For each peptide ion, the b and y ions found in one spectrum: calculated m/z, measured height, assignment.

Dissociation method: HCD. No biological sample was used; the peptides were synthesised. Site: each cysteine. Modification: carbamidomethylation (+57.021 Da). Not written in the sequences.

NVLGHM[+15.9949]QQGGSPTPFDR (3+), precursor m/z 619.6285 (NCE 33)
175.119 | 41 "y1"; 214.119 | 46 "b2"
267.637 | 16 "y4++"; 327.203 | 9 "b3"
366.687 | 13 "y6++"; 437.214 | 8 "y3"
521.283 | 5 "b5"; 534.267 | 85 "y4"
635.315 | 15 "y5"; 668.318 | 5 "b6"
732.367 | 100 "y6"; 737.331 | 8 "y13++"
765.841 | 10 "y14++"; 796.377 | 9 "b7"
819.400 | 12 "y7"; 822.383 | 22 "y15++"
876.421 | 21 "y8"; 924.436 | 5 "b8"
933.442 | 63 "y9"; 1061.501 | 16 "y10"
1125.511 | 8 "b11"; 1189.560 | 14 "y11"
1336.595 | 6 "y12"

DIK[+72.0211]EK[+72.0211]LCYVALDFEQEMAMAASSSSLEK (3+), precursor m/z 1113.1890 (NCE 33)
147.113 | 47 "y1"; 229.118 | 38 "b2"
276.155 | 29 "y2"; 429.234 | 60 "b3"
476.271 | 24 "y4"; 541.263 | 42 "y11++"
558.277 | 31 "b4"; 563.304 | 29 "y5"
650.336 | 48 "y6"; 737.368 | 88 "y7"
758.393 | 22 "b5"; 808.405 | 100 "y8"
871.477 | 21 "b6"; 879.442 | 64 "y9"
1031.508 | 22 "b7"; 1230.063 | 21 "b19++"
1293.640 | 29 "b9"

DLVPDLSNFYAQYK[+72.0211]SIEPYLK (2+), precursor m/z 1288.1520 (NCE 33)
147.113 | 9 "y1"; 229.118 | 65 "b2"
260.197 | 24 "y2"; 328.187 | 10 "b3"
423.260 | 9 "y3"; 520.313 | 100 "y4"
649.356 | 20 "y5"; 762.440 | 6 "y6"
849.472 | 25 "y7"; 1049.588 | 13 "y8"
1212.651 | 17 "y9"; 1340.710 | 7 "y10"
1411.747 | 15 "y11"; 1574.810 | 10 "y12"
1721.879 | 2 "y13"; 1922.953 | 3 "y15"

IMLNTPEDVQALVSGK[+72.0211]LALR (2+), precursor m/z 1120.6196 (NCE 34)
175.119 | 37 "y1"; 245.132 | 54 "b2"
288.203 | 13 "y2"; 358.216 | 9 "b3"
359.240 | 11 "y3"; 472.324 | 14 "y4"
729.462 | 13 "y6"; 816.494 | 51 "y7"
915.562 | 42 "y8"; 1028.646 | 35 "y9"
1099.683 | 53 "y10"; 1227.742 | 56 "y11"
1326.810 | 26 "y12"; 1441.837 | 20 "y13"
1570.880 | 6 "y14"; 1667.933 | 100 "y15"
1768.980 | 8 "y16"; 1883.023 | 6 "y17"

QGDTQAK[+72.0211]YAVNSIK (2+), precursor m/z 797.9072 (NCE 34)
147.113 | 41 "y1"; 186.087 | 21 "b2"
260.197 | 25 "y2"; 301.114 | 18 "b3"
347.229 | 28 "y3"; 402.162 | 19 "b4"
461.272 | 67 "y4"; 560.340 | 37 "y5"
601.258 | 9 "b6"; 631.377 | 61 "y6"
794.441 | 100 "y7"; 994.557 | 59 "y8"
1065.594 | 90 "y9"; 1193.652 | 16 "y10"
1294.700 | 15 "y11"; 1466.749 | 6 "y13"

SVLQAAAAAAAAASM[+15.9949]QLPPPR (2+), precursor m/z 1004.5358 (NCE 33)
175.119 | 14 "y1"; 187.108 | 9 "b2"
300.192 | 7 "b3"; 369.224 | 7 "y3"
466.277 | 100 "y4"; 499.287 | 7 "b5"
570.325 | 8 "b6"; 613.322 | 6 "y12++"
712.399 | 7 "b8"; 854.455 | 7 "y7"
854.473 | 7 "b10"; 941.487 | 9 "y8"
1012.524 | 14 "y9"; 1083.562 | 12 "y10"
1154.599 | 16 "y11"; 1225.636 | 26 "y12"
1296.673 | 15 "y13"; 1367.710 | 16 "y14"
1438.747 | 13 "y15"; 1509.784 | 10 "y16"

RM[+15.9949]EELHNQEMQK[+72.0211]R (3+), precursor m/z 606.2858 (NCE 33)
175.119 | 47 "y1"; 375.235 | 12 "y2"
406.690 | 39 "b6++"; 463.711 | 44 "b7++"
503.294 | 25 "y3"; 527.740 | 22 "b8++"
562.229 | 44 "b4"; 571.772 | 29 "y8++"
592.262 | 19 "b9++"; 628.314 | 12 "y9++"
634.334 | 52 "y4"; 657.782 | 5 "b10++"
675.313 | 76 "b5"; 692.836 | 5 "y10++"
763.377 | 77 "y5"; 812.372 | 20 "b6"
891.435 | 56 "y6"; 1005.478 | 100 "y7"
1142.537 | 7 "y8"

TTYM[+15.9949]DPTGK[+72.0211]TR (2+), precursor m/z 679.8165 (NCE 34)
175.119 | 6 "y1"; 203.103 | 9 "b2"
276.167 | 5 "y2"; 366.166 | 3 "b3"
366.206 | 4 "y6++"; 423.719 | 1 "y7++"
476.283 | 2 "y3"; 497.237 | 1 "y8++"
513.201 | 2 "b4"; 533.304 | 8 "y4"
578.769 | 2 "y9++"; 628.228 | 1 "b5"
634.352 | 7 "y5"; 731.405 | 100 "y6"
846.432 | 36 "y7"; 993.467 | 15 "y8"
1156.530 | 7 "y9"

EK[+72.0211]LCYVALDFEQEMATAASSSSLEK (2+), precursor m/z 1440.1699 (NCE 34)
147.113 | 8 "y1"; 276.155 | 18 "y2"
330.166 | 100 "b2"; 389.239 | 15 "y3"
443.250 | 50 "b3"; 476.271 | 17 "y4"
563.304 | 31 "y5"; 650.336 | 36 "y6"
720.338 | 6 "y14++"; 737.368 | 80 "y7"
808.405 | 67 "y8"; 865.412 | 67 "b6"
879.442 | 61 "y9"; 936.450 | 61 "b7"
980.490 | 64 "y10"; 1051.527 | 50 "y11"
1182.567 | 34 "y12"; 1246.054 | 4 "b22++"
1311.610 | 26 "y13"; 1439.668 | 13 "y14"
1568.711 | 17 "y15"; 1715.779 | 14 "y16"
1830.806 | 18 "y17"; 1943.890 | 14 "y18"
2000.898 | 14 "b16"

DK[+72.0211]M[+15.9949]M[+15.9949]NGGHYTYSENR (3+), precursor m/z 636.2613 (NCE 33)
175.119 | 10 "y1"; 253.122 | 1 "y4++"
289.162 | 40 "y2"; 316.150 | 53 "b2"
334.654 | 1 "y5++"; 385.177 | 1 "y6++"
391.146 | 1 "b6++"; 418.204 | 8 "y3"
463.186 | 15 "b3"; 466.709 | 1 "y7++"
488.187 | 2 "b8++"; 505.237 | 38 "y4"
535.239 | 18 "y8++"; 563.749 | 6 "y9++"
569.718 | 1 "b9++"; 592.260 | 23 "y10++"
610.221 | 2 "b4"; 620.242 | 1 "b10++"
649.281 | 30 "y11++"; 668.300 | 58 "y5"
701.774 | 1 "b11++"; 722.799 | 33 "y12++"
769.348 | 100 "y6"; 796.317 | 33 "y13++"
932.411 | 90 "y7"; 975.366 | 1 "b8"
1069.470 | 14 "y8"; 1126.491 | 9 "y9"
1138.429 | 1 "b9"; 1183.513 | 14 "y10"
1239.477 | 2 "b10"; 1297.556 | 12 "y11"

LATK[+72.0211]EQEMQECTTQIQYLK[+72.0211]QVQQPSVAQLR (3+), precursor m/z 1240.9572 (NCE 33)
175.119 | 24 "y1"; 288.203 | 11 "y2"
416.262 | 7 "y3"; 487.299 | 26 "y4"
743.393 | 7 "b6"; 770.452 | 100 "y7"
872.436 | 15 "b7"; 898.510 | 23 "y8"
1003.477 | 9 "b8"; 1026.569 | 39 "y9"
1125.637 | 30 "y10"; 1131.535 | 15 "b9"
1253.696 | 27 "y11"; 1260.578 | 7 "b10"
1453.812 | 9 "y12"; 1566.896 | 14 "y13"
1858.018 | 8 "y15"

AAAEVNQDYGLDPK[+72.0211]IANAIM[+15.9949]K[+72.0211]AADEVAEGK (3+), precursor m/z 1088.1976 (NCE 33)
143.081 | 18 "b2"; 147.113 | 49 "y1"
204.134 | 71 "y2"; 214.119 | 33 "b3"
333.177 | 41 "y3"; 343.161 | 72 "b4"
404.214 | 99 "y4"; 442.230 | 35 "b5"
503.282 | 32 "y5"; 632.325 | 34 "y6"
747.352 | 47 "y7"; 799.358 | 22 "b8"
818.389 | 63 "y8"; 889.426 | 65 "y9"
1089.542 | 100 "y10"; 1236.578 | 70 "y11"
1247.554 | 41 "b12"; 1349.662 | 40 "y12"
1605.779 | 24 "y15"